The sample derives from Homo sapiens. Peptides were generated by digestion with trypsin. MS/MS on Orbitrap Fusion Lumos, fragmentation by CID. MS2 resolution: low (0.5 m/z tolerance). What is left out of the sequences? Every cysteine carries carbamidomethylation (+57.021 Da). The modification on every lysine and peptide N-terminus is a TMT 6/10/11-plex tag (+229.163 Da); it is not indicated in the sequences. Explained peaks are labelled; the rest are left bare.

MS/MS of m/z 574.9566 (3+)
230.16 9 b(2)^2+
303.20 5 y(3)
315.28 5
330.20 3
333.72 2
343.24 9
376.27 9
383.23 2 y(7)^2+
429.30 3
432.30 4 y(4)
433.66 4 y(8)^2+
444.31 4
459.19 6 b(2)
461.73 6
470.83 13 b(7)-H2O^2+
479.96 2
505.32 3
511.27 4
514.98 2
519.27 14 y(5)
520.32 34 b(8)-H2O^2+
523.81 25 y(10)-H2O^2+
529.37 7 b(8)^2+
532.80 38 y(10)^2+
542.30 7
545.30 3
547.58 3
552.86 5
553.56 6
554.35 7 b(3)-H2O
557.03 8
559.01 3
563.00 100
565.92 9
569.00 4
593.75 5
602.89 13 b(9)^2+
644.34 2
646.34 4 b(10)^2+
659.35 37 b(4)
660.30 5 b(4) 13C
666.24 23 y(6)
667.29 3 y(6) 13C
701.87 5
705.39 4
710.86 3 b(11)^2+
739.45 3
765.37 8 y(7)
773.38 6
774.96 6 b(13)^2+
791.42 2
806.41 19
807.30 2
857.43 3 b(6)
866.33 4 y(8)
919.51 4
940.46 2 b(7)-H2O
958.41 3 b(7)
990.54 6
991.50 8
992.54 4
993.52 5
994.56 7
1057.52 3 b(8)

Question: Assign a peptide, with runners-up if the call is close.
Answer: NDLSPTTVM(ox)SEGAR [0.99]